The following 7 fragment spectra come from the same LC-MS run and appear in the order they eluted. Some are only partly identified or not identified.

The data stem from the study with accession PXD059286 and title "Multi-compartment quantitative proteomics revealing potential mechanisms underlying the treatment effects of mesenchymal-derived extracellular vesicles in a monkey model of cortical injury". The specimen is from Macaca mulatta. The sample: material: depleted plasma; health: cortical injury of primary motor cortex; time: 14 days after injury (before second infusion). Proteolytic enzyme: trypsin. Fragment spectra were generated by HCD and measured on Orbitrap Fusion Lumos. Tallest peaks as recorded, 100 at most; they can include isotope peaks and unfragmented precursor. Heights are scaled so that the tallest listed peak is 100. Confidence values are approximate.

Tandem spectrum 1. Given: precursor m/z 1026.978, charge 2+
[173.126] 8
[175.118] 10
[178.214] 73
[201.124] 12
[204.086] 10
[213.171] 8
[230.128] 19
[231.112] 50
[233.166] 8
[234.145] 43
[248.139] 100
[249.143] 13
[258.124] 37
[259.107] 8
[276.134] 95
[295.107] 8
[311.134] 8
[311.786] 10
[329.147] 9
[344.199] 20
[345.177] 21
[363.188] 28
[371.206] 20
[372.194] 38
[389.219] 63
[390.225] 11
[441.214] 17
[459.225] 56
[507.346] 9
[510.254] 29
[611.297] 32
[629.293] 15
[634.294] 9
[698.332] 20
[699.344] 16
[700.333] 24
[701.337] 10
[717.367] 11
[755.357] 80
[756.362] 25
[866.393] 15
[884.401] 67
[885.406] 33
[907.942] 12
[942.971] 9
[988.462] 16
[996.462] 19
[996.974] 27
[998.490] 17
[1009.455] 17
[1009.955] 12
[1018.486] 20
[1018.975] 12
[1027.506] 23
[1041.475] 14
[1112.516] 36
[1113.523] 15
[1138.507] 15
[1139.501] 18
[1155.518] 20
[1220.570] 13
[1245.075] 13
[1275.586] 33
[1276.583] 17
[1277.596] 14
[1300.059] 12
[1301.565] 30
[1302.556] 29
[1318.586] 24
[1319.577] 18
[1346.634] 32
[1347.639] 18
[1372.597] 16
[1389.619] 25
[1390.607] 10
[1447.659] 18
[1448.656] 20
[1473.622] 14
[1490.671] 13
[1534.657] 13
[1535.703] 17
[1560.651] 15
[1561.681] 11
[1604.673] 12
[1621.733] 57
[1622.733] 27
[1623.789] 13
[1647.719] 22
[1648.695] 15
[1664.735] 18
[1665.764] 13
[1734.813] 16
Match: QFISSTAYNR[Deamidated]EGSTFESK - 90%
Formula: C89H133N23O33 | Share of listed intensity explained: 53% | Stretches of unproven order: Q1-F2, S17-K18
Assignments: a2 at 248.139, b2 at 276.134, y7 at 755.357, y8 at 884.401, b3 at 389.219, b4-NH3 at 459.225, y2 at 234.145, b3-NH3 at 372.194, b2-H2O at 258.124, y8 iso1 at 885.406, y5 at 611.297, y11-NH3 at 1301.565, y4 at 510.254, y3 at 363.188, y7 iso1 at 756.362, y12 at 1389.619, y11 at 1318.586, y15-NH3 at 1647.719, y3-H2O at 345.177, y10 at 1155.518, b3-H2O at 371.206, prec-NH3^2 at 1018.486, y6 at 698.332, y15 at 1664.735, y10-NH3 iso1 at 1139.501, y12-NH3 at 1372.597, y10-NH3 at 1138.507, y14-NH3 at 1560.651, y8-H2O at 866.393, y13-NH3 at 1473.622, y9 at 1041.475, y13 at 1490.671, a2 iso1 at 249.143, internal IS at 201.124, b3 iso1 at 390.225, b7-H2O at 717.367, b2-NH3 at 259.107, internal IS-CO at 173.126

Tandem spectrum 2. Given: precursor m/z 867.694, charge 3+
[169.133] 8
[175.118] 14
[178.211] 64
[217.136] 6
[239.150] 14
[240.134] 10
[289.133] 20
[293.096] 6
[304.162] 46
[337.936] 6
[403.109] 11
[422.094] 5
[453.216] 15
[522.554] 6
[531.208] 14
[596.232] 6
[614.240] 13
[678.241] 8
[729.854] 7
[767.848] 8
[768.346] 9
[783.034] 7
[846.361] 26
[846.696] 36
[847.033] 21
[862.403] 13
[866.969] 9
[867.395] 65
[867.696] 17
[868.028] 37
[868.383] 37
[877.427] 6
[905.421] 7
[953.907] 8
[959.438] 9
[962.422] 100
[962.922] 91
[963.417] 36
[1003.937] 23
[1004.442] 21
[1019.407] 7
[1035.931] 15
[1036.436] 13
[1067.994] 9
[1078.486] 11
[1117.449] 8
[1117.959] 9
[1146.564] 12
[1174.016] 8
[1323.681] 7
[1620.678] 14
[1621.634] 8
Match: C[Pyro-carbamidomethyl]VC[Carbamidomethyl]KM[Oxidation]PYEC[Carbamidomethyl]GPSLDVC[Carbamidomethyl]ARDER - 40%
Assignments: y16^2 at 962.422, y16^2 iso1 at 962.922, y2 at 304.162, prec^3 iso1 at 868.028, prec-CH4SO^3 iso1 at 846.696, y16^2 iso2 at 963.417, prec-CH4SO^3 at 846.361, y17-CH4SO^2 at 1003.937, y17-CH4SO^2 iso1 at 1004.442, prec-CH4SO^3 iso2 at 847.033, internal C[Carbamidomethyl]K at 289.133, prec^3 at 867.696, y7^2 at 453.216, y17^2 at 1035.931, b4 at 531.208, y1 at 175.118, b5-CH4SO at 614.240, y17^2 iso1 at 1036.436, b3 at 403.109, y13^2 iso1 at 768.346, y16-NH3^2 at 953.907, b5 at 678.241, y13^2 at 767.848, y7 at 905.421

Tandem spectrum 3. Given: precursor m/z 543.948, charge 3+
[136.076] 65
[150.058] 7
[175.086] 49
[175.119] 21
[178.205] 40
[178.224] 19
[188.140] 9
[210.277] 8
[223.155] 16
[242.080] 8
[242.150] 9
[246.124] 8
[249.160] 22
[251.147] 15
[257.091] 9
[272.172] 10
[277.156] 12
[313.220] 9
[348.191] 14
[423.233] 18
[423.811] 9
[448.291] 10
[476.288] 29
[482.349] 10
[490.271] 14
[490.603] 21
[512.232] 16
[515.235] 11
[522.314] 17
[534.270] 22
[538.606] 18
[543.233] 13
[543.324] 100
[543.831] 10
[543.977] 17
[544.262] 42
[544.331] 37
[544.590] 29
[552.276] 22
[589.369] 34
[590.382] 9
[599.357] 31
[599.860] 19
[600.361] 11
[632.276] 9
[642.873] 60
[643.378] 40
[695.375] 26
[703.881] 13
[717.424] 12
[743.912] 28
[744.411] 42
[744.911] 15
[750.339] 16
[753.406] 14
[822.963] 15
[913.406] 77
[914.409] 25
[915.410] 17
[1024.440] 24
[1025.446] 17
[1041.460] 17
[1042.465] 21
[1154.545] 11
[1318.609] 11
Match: KALYLQYTD[Dehydrated]ETFR - 55%; or KALYLQYT[Dehydrated]DETFR - 30%
Assignments, taking the likeliest candidate: y7 at 913.406, imm(Y) at 136.076, b5 at 589.369, b4 at 476.288, y7 iso1 at 914.409, y8-NH3 at 1024.440, y4 at 552.276, y4-H2O at 534.270, y1 at 175.119, y8 iso1 at 1042.465, y3 at 423.233, y8-NH3 iso1 at 1025.446, y7 iso2 at 915.410, y8 at 1041.460, y6 at 750.339, y8-H2O^2 at 512.232, internal ALY at 348.191, b6 at 717.424, y9 at 1154.545, a4 at 448.291, b3 at 313.220

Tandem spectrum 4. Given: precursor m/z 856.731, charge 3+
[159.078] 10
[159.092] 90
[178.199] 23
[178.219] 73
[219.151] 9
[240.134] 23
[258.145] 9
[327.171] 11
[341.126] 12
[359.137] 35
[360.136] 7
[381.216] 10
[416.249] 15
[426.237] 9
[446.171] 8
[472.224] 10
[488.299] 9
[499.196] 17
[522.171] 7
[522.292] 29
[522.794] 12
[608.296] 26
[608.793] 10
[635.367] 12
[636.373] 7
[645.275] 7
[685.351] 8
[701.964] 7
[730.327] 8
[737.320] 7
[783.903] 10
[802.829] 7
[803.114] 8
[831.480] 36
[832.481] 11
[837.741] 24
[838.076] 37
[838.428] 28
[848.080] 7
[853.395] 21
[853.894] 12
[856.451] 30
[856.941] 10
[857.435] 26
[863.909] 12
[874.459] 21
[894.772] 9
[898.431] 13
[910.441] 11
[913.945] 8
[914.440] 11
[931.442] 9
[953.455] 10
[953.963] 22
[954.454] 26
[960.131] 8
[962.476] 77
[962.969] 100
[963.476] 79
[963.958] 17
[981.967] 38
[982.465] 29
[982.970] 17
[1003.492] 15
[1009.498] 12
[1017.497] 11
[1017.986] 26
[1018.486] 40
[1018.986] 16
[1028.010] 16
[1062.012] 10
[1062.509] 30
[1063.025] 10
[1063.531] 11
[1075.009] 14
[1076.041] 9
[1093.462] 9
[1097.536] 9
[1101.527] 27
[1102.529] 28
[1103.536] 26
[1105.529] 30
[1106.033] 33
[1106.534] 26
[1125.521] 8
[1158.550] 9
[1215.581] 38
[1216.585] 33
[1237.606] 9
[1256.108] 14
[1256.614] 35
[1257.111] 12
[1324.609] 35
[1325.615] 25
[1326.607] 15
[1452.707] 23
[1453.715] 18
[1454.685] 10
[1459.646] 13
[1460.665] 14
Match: N[Deamidated]GWSAQPTC[Carbamidomethyl]IKSC[Carbamidomethyl]DMPVFKNAR - 98%
Formula: C109H170N32O34S3 | Share of listed intensity explained: 36% | Stretches of unproven order: N1-W3, A5-Q6, T8-I10, C13-M15, P16-V17, K19-R22
Assignments: imm(W) at 159.092, y16^2 at 962.476, y17-NH3^2 iso1 at 1018.486, y7 at 831.480, y11 at 1324.609, b3 at 359.137, y19^2 iso1 at 1106.033, y19^2 at 1105.529, y17-NH3^2 at 1017.986, y19^2 iso2 at 1106.534, y11 iso1 at 1325.615, y12 at 1452.707, y16-NH3^2 at 953.963, y12 iso1 at 1453.715, b5-H2O at 499.196, y17-NH3^2 iso2 at 1018.986, y7^2 at 416.249, y11 iso2 at 1326.607, y5 at 635.367, b3-H2O at 341.126, internal QPT at 327.171, y17-H2O^2 at 1017.497, y7 iso1 at 832.481, y15^2 iso1 at 914.440, y16-H2O^2 at 953.455, y18^2 at 1062.012, internal PTC[Carbamidomethyl]I at 472.224, y10 at 1237.606, y4 at 488.299, y15^2 at 913.945, b4 at 446.171, b13-H2O^2 at 737.320, b6 at 645.275, y5 iso1 at 636.373

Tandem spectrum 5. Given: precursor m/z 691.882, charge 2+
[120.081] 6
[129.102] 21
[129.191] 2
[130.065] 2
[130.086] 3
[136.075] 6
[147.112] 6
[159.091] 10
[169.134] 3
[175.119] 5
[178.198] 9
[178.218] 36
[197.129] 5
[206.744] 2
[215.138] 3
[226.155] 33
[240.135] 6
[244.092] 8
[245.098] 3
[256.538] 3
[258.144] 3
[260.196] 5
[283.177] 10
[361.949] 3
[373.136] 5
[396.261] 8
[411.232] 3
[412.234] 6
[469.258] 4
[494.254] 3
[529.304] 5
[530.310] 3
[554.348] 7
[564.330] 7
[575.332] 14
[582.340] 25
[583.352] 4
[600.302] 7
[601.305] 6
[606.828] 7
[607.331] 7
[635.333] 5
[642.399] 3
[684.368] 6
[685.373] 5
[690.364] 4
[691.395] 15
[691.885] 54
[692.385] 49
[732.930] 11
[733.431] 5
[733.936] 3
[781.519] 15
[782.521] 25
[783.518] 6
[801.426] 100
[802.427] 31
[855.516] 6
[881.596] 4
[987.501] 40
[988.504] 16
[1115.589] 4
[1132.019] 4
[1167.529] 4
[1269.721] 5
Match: LGPKWPEPVFGR - 99%
Formula: C67H99N17O15 | Share of listed intensity explained: 61% | Stretches of unproven order: P6-E7, P8-G11
Assignments: y7 at 801.426, prec^2 at 691.885, prec^2 iso1 at 692.385, y8 at 987.501, internal PK at 226.155, y7 iso1 at 802.427, b5 at 582.340, y8 iso1 at 988.504, y5 at 575.332, internal GPK at 283.177, imm(W) at 159.091, b4 at 396.261, y10^2 at 606.828, b5-H2O at 564.330, y10^2 iso1 at 607.331, imm(F) at 120.081, internal PKW at 412.234, y11^2 at 635.333, internal PV at 197.129, y1 at 175.119, internal GPKW at 469.258, y9 at 1115.589, y8^2 at 494.254, internal PV-CO at 169.134

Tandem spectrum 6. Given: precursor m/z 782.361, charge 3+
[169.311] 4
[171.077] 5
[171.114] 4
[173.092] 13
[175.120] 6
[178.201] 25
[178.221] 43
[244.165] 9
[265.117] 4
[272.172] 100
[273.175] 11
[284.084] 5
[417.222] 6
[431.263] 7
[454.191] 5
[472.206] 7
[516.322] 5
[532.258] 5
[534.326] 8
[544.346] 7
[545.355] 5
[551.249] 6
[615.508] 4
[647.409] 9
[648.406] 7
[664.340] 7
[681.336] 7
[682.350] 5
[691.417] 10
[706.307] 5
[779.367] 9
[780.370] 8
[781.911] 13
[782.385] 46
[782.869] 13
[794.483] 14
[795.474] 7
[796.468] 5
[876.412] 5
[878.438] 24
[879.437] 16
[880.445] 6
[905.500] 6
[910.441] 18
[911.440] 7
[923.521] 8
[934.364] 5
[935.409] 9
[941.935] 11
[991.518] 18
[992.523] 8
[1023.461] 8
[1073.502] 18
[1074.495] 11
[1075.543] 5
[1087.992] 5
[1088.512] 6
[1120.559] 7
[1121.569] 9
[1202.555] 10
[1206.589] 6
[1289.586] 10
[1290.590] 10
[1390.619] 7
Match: VAEYMDW[Dioxidation]ILEKTQSSDGNAR - 35%
Assignments: y16^2 at 941.935, y9 at 935.409, y17^2 at 1023.461, y1 at 175.120, y4 at 417.222, y7 at 706.307, y18^2 at 1087.992, y15^2 at 876.412, y5 at 532.258, b2 at 171.114

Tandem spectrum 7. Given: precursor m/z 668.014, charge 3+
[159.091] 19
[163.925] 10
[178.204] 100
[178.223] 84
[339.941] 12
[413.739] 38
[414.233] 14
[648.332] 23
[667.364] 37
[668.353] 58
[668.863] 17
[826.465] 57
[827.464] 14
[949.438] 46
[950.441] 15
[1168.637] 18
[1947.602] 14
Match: DKLSGFWDLNPEAKPTLA - 60%
Assignments: y8 at 826.465, b8 at 949.438, y8^2 at 413.739, b6 at 648.332, imm(W) at 159.091, y11 at 1168.637, b8 iso1 at 950.441, y8 iso1 at 827.464